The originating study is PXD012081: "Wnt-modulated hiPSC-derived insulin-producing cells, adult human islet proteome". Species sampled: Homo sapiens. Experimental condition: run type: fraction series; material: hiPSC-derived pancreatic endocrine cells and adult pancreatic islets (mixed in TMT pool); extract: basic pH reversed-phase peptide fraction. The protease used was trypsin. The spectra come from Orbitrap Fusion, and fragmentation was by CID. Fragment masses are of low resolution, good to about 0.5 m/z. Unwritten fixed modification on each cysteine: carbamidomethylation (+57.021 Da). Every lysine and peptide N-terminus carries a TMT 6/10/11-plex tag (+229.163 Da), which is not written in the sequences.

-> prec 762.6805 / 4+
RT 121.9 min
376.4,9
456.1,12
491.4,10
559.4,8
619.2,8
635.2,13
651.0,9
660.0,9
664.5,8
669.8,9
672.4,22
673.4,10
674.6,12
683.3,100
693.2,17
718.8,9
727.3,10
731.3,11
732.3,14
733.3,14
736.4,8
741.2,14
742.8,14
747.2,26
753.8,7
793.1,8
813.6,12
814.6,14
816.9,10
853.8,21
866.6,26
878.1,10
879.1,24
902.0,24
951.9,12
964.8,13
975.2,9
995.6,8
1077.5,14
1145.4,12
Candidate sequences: {"DTLLSPDSSFEYVPPKPKPSR": "99%"}
Elemental formula: C131[13C]12H226N29[15N]3O40; Intensity explained: 37%; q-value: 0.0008; From protein: Chromosome-associated kinesin KIF4A (KIF4A, O95239); Protein positions: 1009-1029; Residues whose order the peaks leave open: T2-L3, S5-D7, S9-V13, P14-K16, P17-R21
Marked peaks:
b3 559.4
y13^3 664.5
b4 672.4
b4 13C 673.4
y8^2 683.3
y14^3 693.2
y5 813.6
y20^3 902.0
y13^2 995.6
y16^2 or b9 1145.4